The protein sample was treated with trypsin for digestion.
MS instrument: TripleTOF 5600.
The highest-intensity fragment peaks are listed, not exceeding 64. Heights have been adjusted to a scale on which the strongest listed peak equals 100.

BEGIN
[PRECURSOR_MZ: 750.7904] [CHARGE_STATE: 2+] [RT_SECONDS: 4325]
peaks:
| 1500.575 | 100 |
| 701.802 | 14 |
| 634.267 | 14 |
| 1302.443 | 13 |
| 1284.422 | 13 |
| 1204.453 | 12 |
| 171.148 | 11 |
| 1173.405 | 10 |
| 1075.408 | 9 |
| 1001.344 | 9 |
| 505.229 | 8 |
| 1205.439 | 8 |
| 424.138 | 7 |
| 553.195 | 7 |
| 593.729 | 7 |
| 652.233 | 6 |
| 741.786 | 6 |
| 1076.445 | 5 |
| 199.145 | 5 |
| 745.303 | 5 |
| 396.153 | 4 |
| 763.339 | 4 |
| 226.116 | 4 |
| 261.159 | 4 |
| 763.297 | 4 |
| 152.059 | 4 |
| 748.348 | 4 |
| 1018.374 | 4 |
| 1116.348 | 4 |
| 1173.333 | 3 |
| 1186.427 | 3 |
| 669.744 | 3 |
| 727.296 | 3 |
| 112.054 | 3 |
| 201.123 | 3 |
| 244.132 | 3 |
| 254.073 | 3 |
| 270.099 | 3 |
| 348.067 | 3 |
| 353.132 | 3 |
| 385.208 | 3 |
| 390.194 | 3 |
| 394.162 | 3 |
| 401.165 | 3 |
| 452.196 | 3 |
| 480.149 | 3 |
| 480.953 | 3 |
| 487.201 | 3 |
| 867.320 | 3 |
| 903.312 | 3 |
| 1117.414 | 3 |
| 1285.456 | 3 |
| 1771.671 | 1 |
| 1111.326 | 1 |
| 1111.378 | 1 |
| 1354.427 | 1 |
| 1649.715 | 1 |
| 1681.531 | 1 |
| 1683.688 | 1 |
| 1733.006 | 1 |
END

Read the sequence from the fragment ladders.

The precursor at m/z 750.7904, charge 2+, has a neutral mass of 1499.566 Da.

Here is the y series, read from the C-terminus and starting from water plus a proton (19.018):
y2 261.159: +242.141 = tentatively E + L/I, or K + N, order unknown
y3 390.194: +129.035 = E
y4 505.229: +115.035 = D
y5 634.267: +129.038 = E
y6 763.297: +129.030 = E
y? 1001.344: +238.047 = a stretch of undetermined residues
y? 1173.405: +172.061 = tentatively D + G, order unknown
y? 1302.443: +129.038 = E
From the last y ion to the whole peptide (MH+): 198.13 = maybe V + V

b ions: N-terminus first, starting mass one proton (1.007):
b2 199.145: +198.138 = maybe V + V
b? 385.208: +186.063 = tentatively W, or A + D, or E + G, order unknown
b? 867.320: +482.112 = a stretch of undetermined residues
b? 1111.378: +244.058 = tentatively D + E, order unknown
The whole peptide (MH+ - H2O) lies 371.18 above the last b ion, matching a stretch of undetermined residues

b 385.208 plus y 1173.405 differs from the neutral mass plus two protons by 57.03 = G
b 385.208 plus y 1001.344 differs from the neutral mass plus two protons by 115.03 = D

These singly charged ions give only part of the sequence: {198.138}EGD{238.047}EEDE{242.141}.

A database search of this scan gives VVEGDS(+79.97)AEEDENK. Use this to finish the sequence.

198.138 = VV (calculated 198.137)
238.047 = S(+79.97)A (calculated 238.035)
242.141 = NK (calculated 242.138)
Whole peptide: calculated 1499.566 Da, measured 1499.566.

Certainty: 99%
Identified fragments: 171.148 = a2 | 199.145 = b2 | 244.132 = y2-NH3 | 261.159 = y2 | 385.208 = b4 | 390.194 = y3 | 401.165 = internal VEGD | 452.196 = y8-H3PO4^2+ | 505.229 = y4 | 634.267 = y5 | 701.802 = parent-H3PO4^2+ | 741.786 = parent-H2O^2+ | 745.303 = y6-H2O | 763.297 = y6 | 867.320 = b8 | 1001.344 = y8 | 1075.408 = y10-H3PO4 | 1111.378 = b10 | 1173.405 = y10 | 1204.453 = y11-H3PO4 | 1284.422 = y11-H2O | 1302.443 = y11 | 1500.575 = parent